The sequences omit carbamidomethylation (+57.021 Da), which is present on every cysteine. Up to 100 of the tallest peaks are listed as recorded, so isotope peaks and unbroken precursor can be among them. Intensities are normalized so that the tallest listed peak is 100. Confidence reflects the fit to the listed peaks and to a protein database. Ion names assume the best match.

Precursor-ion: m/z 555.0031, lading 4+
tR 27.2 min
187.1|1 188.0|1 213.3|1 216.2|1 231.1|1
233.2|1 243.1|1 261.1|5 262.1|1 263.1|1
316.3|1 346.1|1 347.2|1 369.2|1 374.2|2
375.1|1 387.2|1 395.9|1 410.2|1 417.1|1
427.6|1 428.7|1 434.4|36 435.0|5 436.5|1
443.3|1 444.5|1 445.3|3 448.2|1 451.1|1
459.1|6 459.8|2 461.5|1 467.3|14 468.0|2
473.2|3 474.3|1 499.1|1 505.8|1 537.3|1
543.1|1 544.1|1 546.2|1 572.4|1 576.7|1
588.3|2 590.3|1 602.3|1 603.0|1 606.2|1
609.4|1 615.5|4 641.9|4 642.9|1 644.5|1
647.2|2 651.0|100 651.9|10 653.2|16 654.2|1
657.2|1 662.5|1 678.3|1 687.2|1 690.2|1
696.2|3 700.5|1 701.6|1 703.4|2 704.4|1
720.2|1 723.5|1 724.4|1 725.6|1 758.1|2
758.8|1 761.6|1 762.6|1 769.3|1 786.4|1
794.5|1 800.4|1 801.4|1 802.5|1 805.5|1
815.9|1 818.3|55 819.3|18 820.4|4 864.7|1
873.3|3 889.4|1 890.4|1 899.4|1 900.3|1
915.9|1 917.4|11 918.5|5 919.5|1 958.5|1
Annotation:
| m/z | ion |
|---|---|
| 651.0 | y11^2 |
| 434.4 | y11^3 |
| 467.3 | y12^3 +V |
| 758.1 | y13^2 +D |
| 653.2 | y17^3 |
| 696.2 | y18^3 +E |
| 261.1 | b2 +ME |
| 374.2 | b3 +I |
| 473.2 | b4 +V |
| 703.4 | b6 +DD |
| 818.3 | b7 +D |
| 917.4 | b8 +V |
| 641.9 | y11-18^2 |
| 445.3 | a4 |
| 375.1 | b3 13C |
| 474.3 | b4 13C |
| 704.4 | b6 13C |
| 819.3 | b7 13C |
| 918.5 | b8 13C |
Hits:
1. MEIVDDDVPSFHAHGYQEK, 99%
Mods: none | Formula: C97H141N25O33S | Calculated mass: 2215.9844 Da | Mass error: -0.5 ppm | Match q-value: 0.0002 | Protein's organism: Rattus norvegicus | Observed mass: 2215.983 Da | Stretches of unproven order: P9-K19

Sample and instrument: Species of origin: Rattus norvegicus. Sample details: strain: Brown Norway; material: retina. The protease used was trypsin. The instrument used was LTQ Orbitrap Velos. MS2 resolution: low (0.5 m/z tolerance).